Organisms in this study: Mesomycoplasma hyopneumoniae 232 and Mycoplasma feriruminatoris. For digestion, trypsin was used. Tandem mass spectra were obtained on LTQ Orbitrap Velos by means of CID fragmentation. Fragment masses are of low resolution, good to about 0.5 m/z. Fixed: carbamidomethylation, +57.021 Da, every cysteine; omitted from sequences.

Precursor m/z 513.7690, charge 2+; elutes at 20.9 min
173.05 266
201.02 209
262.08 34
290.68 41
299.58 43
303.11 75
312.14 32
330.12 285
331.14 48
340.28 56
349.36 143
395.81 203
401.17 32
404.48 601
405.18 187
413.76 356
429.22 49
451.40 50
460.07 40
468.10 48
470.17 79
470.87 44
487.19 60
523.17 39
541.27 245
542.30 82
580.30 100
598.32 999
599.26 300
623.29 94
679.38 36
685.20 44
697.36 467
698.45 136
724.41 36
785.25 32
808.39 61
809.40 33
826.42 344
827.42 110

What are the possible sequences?
SLEVGHTQR
Estimated confidence: near certain, 99%

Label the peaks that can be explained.
173.05 (a_2), 201.02 (b_2), 290.68 (y_5-H2O++), 299.58 (y_5++), 303.11 (y_2), 312.14 (b_3-H2O), 330.12 (b_3), 349.36 (y_6++), 413.76 (y_7++), 429.22 (b_4), 470.17 (y_8++), 523.17 (y_4-H2O), 541.27 (y_4), 542.30 (y_4 iso1), 580.30 (y_5-H2O), 598.32 (y_5), 599.26 (y_5 iso1), 623.29 (b_6), 679.38 (y_6-H2O), 697.36 (y_6), 698.45 (y_6 iso1), 724.41 (b_7), 808.39 (y_7-H2O), 826.42 (y_7), 827.42 (y_7 iso1)